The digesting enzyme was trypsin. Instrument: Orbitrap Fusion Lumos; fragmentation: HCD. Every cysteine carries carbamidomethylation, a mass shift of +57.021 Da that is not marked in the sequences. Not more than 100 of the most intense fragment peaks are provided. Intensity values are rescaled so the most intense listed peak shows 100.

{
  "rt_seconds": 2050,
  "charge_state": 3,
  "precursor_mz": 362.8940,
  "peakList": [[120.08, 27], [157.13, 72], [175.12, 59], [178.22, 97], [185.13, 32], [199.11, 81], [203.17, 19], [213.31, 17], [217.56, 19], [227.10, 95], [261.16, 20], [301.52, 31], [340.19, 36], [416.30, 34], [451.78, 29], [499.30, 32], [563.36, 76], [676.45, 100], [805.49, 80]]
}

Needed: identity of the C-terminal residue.
It is arginine (R).

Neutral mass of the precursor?
Mass (neutral) 1085.660 Da, computed as (m/z − 1.00728) × 3.

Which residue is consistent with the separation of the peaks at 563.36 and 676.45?
gap=113.09; residue=leucine or isoleucine (L/I); residue mass=113.08

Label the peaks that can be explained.
| m/z | ion |
|---|---|
| 175.12 | y1 |
| 416.30 | y3 |
| 563.36 | y4 |
| 676.45 | y5 |
| 805.49 | y6 |
| 451.78 | y7 2+ |
| 301.52 | y7 3+ |
| 185.13 | b2 |
| 157.13 | a2 |
| 199.11 | internal-PE-CO |
| 227.10 | internal-PE |
| 261.16 | internal-LF |
| 340.19 | internal-PEL |
| 120.08 | imm(F) |

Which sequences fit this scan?
IAPELFLKR [99%]